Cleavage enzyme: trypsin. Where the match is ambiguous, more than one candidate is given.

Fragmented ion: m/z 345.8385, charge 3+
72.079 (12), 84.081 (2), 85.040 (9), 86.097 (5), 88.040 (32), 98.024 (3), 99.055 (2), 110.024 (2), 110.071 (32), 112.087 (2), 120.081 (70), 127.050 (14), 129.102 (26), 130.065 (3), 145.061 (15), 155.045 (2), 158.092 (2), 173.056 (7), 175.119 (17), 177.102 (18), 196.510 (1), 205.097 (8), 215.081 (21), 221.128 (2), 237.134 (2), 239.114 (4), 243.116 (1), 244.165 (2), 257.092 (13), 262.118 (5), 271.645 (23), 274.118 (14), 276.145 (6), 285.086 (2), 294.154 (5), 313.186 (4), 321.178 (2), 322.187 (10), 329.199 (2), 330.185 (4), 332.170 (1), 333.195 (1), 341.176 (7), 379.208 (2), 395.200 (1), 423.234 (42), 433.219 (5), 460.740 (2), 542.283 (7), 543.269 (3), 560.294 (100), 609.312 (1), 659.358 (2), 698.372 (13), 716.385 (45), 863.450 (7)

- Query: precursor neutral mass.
  Using (m/z − 1.00728) × 3, the mass is 1034.494 Da.

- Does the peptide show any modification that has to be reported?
  No.

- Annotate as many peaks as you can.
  {"y4": 560.294, "immonium F": 120.081, "y6": 716.385, "y3": 423.234, "immonium H": 110.071, "a1": 88.040, "y4-H2O^2+": 271.645, "GF-CO internal": 177.102, "y1": 175.119, "a2": 145.061, "y6-H2O": 698.372, "immonium V": 72.079, "y2": 322.187, "GF internal": 205.097, "y4-H2O": 542.283, "b2": 173.056, "y7": 863.450, "GVH internal": 294.154, "GFG internal": 262.118, "y5^2+": 330.185, "HT internal": 239.114, "y4-NH3": 543.269, "y5-H2O^2+": 321.178, "VH internal": 237.134, "y5": 659.358, "y1-NH3": 158.092, "immonium R-NH3": 112.087, "y8^2+": 460.740, "b2-H2O": 155.045}

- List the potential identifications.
  DGFGVHTFR (0.99)

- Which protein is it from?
  Catalase (SMACR_06468, A0A8S8ZN54), residues 244 to 252.

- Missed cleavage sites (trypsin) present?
  No.